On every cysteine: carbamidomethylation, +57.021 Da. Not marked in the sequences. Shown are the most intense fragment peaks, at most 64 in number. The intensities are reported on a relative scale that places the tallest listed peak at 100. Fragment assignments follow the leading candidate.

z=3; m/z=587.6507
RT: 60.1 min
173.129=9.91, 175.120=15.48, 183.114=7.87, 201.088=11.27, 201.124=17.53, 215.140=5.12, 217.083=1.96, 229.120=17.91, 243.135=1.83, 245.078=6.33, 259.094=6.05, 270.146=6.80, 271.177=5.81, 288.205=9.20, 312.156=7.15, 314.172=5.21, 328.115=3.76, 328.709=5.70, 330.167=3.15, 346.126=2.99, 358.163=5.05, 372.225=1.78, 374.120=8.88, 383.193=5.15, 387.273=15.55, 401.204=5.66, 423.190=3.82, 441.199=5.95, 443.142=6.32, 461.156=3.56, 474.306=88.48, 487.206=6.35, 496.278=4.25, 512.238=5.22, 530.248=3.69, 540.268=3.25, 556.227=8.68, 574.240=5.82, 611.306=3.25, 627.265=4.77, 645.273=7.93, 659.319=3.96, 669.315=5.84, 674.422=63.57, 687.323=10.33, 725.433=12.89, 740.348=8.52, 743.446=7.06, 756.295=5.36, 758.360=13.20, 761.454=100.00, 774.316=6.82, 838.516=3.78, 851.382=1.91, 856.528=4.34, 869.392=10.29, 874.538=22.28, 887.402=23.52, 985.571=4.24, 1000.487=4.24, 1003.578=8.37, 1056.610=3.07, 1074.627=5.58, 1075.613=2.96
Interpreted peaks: y1 +R (175.120), y2 +L (288.205), y3 +V (387.273), y4 +S (474.306), y6 +SL (674.422), y7 +S (761.454), y8 +L (874.538), y9 +E (1003.578), y10 +A (1074.627), b2 +LD (229.120), b3 +E (358.163), b4 +E (487.206), b5 +S (574.240), b6 +L (687.323), b7 +A (758.360), b8 +E (887.402), b9 +L (1000.487), y2-NH3 (271.177), y6-H2O²⁺ (328.709), y7-H2O (743.446), y7-H2O²⁺ (372.225), y8-H2O (856.528), y9-H2O (985.571), y10-H2O (1056.610), b5-H2O (556.227), b6-H2O (669.315), b7-H2O (740.348), b8-H2O (869.392), a2 (201.124), a3 (330.167), internal AE (201.088), internal EL-CO (215.140), internal ES (217.083), internal EL (243.135), internal DE (245.078), internal EE (259.094), internal LAE (314.172), internal EES-H2O (328.115), internal EES (346.126), internal DEE (374.120), internal ESLA (401.204), internal DEES (461.156)
Ranking: {"LDEESLAELSSLSVLR": 0.99}
Elemental formula: C75H129N19O29; Monoisotopic mass: 1759.9204 Da; Error: +5.6 ppm; Share of listed intensity explained: 82%; Bonds covered: 13 of 15; From protein: Leucine-rich repeats and immunoglobulin-like domains protein 1 (LRIG1, Q96JA1); Location: 322-337; Neutral mass: 1759.930 Da; Order taken from the database: L1-D2, S11-L12

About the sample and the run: Species sampled: Homo sapiens. Peptides were produced with trypsin as the protease. Fragmentation method: HCD.